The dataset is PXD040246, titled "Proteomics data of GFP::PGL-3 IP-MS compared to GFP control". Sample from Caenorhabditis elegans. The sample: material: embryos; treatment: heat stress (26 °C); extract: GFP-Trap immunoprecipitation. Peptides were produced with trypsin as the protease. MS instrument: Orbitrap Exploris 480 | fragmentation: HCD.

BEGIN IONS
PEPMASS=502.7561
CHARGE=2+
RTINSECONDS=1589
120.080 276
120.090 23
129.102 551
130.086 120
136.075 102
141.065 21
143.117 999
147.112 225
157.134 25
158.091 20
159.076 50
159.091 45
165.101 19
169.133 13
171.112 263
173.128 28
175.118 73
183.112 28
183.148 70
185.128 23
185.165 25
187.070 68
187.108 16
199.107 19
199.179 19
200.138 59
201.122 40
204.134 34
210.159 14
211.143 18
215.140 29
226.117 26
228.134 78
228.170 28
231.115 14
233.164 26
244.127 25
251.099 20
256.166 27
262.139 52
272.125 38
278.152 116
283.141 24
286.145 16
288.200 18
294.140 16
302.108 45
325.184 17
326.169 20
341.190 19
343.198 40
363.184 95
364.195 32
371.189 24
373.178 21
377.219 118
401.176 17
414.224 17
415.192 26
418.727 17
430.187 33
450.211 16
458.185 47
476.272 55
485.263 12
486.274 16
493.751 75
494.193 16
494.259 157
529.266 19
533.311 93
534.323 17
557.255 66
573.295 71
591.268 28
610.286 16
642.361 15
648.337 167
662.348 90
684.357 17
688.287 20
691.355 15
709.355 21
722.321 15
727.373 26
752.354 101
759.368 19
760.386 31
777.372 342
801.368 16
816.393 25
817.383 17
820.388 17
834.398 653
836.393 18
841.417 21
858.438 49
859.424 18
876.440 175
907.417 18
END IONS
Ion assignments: 143.117 a(2) | 834.398 y(8) | 129.102 y(1)-H2O | 777.372 y(7) | 171.112 b(2) | 147.112 y(1) | 648.337 y(6) | 130.086 y(1)-NH3 | 377.219 y(3) | 278.152 y(2) | 533.311 y(5) | 228.134 b(3) | 493.751 parent-H2O++ | 187.070 internal GE | 200.138 a(3) | 159.076 internal GE-CO | 272.125 internal DGV | 256.166 internal GVV | 816.393 y(8)-H2O | 371.189 internal DGVV | 709.355 b(8)-H2O | 759.368 y(7)-H2O | 817.383 y(8)-NH3 | 610.286 b(7)-H2O | 231.115 internal VM
Peptide matches:
#1 GLGEDGVVMK - 0.99
Formula: C42H73N11O15S | Precursor mass error: -3.2 ppm | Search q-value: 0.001 | Order not fixed by the main ion series: G1-L2, G6-V7